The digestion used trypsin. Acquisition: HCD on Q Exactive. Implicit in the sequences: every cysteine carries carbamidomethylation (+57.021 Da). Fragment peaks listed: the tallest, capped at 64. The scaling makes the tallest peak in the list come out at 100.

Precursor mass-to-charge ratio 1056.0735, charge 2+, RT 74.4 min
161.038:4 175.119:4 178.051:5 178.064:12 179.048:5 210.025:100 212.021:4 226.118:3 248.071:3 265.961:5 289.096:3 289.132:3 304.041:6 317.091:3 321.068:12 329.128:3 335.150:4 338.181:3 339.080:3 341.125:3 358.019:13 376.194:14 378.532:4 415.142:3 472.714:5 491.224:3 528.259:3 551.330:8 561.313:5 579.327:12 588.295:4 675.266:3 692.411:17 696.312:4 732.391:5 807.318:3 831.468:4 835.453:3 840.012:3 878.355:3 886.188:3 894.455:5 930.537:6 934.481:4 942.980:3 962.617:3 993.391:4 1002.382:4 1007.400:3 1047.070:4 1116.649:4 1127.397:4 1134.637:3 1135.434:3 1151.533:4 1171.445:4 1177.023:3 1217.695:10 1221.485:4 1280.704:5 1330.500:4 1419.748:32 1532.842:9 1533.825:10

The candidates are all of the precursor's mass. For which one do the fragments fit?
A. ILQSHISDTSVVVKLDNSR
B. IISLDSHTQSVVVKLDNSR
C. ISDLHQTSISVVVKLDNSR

A, namely ILQSHISDTSVVVKLDNSR.

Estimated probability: 0.99
Matched peaks: 175.119 [y1+], 338.181 [SHI internal], 376.194 [y3+], 491.224 [y4+], 551.330 [a5+], 561.313 [b5-H2O+], 579.327 [b5+], 692.411 [b6+], 732.391 [y6+], 831.468 [y7+], 835.453 [y15++], 894.455 [b8+], 930.537 [y8+], 934.481 [y17-NH3++], 942.980 [y17++], 1047.070 [precursor-H2O++], 1116.649 [y10+], 1217.695 [y11+], 1280.704 [b12+], 1419.748 [y13+], 1532.842 [y14+]